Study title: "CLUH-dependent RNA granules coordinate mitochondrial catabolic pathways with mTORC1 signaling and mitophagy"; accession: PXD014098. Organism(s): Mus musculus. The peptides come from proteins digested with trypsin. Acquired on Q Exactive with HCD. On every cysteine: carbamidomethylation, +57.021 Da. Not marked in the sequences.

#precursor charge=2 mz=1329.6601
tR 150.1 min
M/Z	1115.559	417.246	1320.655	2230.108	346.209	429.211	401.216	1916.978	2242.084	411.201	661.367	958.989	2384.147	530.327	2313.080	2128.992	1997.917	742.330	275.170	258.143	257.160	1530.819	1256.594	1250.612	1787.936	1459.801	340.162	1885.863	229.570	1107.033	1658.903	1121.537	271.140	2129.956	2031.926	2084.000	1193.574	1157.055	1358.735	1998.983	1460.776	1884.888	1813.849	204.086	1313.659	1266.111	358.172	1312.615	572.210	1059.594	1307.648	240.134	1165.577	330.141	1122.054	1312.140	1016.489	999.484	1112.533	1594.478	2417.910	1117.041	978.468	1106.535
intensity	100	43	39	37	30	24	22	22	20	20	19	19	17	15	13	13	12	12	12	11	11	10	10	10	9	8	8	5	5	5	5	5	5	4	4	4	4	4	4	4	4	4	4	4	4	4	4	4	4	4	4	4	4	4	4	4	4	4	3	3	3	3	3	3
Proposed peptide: ASGGGVPTDEEQATGLEREIMIAAQK - very high
Mods: none; Mass error: +3.4 ppm; Intensity explained: 86%; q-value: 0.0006; Precursor neutral mass: 2657.306 Da; Specificity: one end was not made by the enzyme; Stretches of unproven order: A1-S2, P7-T8, G15-E17, R18-E19
Assignments: 257.160 = y2-H2O | 258.143 = y2-NH3 | 271.140 = internal-AAQ | 275.170 = y2 | 330.141 = b5 | 346.209 = y3 | 358.172 = internal-QATG | 401.216 = a6 | 411.201 = b6-H2O | 417.246 = y4 | 429.211 = b6 | 530.327 = y5 | 661.367 = y6 | 742.330 = b9 | 958.989 = y17++ | 999.484 = b20++ | 1016.489 = y18++ | 1059.594 = y9 | 1106.535 = y20-H2O++ | 1107.033 = y20-NH3++ | 1112.533 = b22-H2O++ | 1115.559 = y20++ | 1121.537 = b22++ | 1157.055 = b23++ | 1250.612 = y24++ | 1256.594 = b25++ | 1320.655 = precursor-H2O++ | 1358.735 = y12 | 1459.801 = y13 | 1530.819 = y14 | 1658.903 = y15 | 1787.936 = y16 | 1884.888 = b19 | 1916.978 = y17 | 1997.917 = b20 | 2128.992 = b21 | 2230.108 = y20 | 2242.084 = b22 | 2313.080 = b23 | 2384.147 = b24